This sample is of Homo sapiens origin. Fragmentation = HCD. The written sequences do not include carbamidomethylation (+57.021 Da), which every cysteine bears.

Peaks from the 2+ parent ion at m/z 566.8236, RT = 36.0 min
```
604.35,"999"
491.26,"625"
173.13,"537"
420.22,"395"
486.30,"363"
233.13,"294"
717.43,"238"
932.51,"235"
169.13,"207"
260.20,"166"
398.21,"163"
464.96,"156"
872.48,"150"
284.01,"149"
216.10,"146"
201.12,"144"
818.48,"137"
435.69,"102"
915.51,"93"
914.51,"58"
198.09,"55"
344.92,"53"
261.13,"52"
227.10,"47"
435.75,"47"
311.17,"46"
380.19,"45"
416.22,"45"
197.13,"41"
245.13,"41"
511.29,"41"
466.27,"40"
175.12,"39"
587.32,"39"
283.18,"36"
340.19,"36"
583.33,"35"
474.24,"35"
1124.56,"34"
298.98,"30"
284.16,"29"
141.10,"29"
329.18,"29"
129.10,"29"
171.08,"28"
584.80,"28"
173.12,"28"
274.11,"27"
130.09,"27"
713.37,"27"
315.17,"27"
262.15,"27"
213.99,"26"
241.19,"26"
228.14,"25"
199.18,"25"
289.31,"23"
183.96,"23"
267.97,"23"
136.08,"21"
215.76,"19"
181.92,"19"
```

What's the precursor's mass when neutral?
Neutral mass: 1131.633 Da; formula: (m/z − 1.00728) × 2.

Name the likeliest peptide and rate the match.
SLNTLLAGTSR
Confidence: 99%
Close rivals: none close

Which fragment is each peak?
y1 +R 175.12
y2 +S 262.15
y4 +GT 420.22
y5 +A 491.26
y6 +L 604.35
y7 +L 717.43
y8 +T 818.48
y9 +N 932.51
b2 +SL 201.12
b3 +N 315.17
b4 +T 416.22
y2-NH3 245.13
y5-NH3 474.24
y6-NH3 587.32
y9-H2O 914.51
b4-H2O 398.21
b5-H2O 511.29
a2 173.13
NT-H2O internal 198.09
NT internal 216.10
LN internal 228.14
LNT-H2O internal 311.17
LNT internal 329.18

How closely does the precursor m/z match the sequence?
With a calculated m/z of 566.8197, the error comes to +6.9 ppm.